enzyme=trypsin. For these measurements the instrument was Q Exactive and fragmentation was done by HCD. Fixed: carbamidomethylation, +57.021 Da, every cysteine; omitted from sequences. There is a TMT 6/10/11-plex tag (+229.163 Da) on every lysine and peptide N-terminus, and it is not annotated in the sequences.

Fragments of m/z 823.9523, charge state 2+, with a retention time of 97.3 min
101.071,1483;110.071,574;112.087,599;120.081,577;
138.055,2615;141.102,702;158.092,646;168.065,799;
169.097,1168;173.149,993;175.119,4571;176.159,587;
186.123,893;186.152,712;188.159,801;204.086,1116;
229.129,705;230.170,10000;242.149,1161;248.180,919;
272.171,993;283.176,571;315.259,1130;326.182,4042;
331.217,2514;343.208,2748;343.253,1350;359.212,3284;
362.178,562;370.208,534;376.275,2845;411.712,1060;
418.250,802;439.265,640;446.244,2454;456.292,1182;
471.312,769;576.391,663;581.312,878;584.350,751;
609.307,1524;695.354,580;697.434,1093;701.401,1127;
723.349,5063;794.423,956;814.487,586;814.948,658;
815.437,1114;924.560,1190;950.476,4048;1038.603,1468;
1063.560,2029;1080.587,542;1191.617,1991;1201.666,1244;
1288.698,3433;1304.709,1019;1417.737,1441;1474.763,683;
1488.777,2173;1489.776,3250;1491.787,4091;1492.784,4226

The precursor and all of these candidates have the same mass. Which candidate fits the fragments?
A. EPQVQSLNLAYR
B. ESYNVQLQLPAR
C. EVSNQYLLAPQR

B
Matched ions (b and y): 3 for A, 17 for B and 7 for C.

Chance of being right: 0.99
Matched peaks:
y1 175.119
y3 343.208
y4 456.292
y5 584.350
y6 697.434
y8 924.560
y9 1038.603
y10 1201.666
y11 1288.698
b1 359.212
b2 446.244
b3 609.307
b4 723.349
b6 950.476
b7 1063.560
b8 1191.617
b9 1304.709
y1-NH3 158.092
y2-NH3 229.129
y3-NH3 326.182
y4-NH3 439.265
a1 331.217
a2 418.250
a3 581.312
a4 695.354
prec-H2O^2 814.948
prec-NH3^2 815.437
internal-PA-CO 141.102
internal-PA 169.097
internal-QL 242.149
internal-QLQ 370.208
imm. Q 101.071
imm. R-NH3 112.087
cleaved tag 230.170